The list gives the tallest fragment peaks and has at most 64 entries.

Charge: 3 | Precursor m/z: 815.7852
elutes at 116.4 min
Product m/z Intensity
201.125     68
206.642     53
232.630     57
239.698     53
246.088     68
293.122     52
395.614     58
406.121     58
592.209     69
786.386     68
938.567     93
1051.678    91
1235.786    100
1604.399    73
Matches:
- MNC(cam)VLATYGSIALIVLYFKLR | 90%
Mods: carbamidomethylation on C3; Chemical formula: C114H185N27O28S2; Precursor error: +0.6 ppm; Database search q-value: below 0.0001; Measured neutral mass: 2444.334 Da; Order taken from the database: M1-N2, V4-I11, A12-L13, V15-R21
Peaks accounted for: 1235.786: y10+ | 938.567: y7+ | 1051.678: y8+ | 246.088: b2+ | 201.125: SI internal | 406.121: b3+

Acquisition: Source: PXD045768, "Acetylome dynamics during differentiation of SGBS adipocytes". Sample species: Homo sapiens. The sample: strain: SGBS; material: differentiating adipocytes (cells); treatment: adipogenic differentiation; extract: acetyl-lysine immunoaffinity enriched peptides. Proteolysis was carried out with trypsin. Instrument | Q Exactive HF.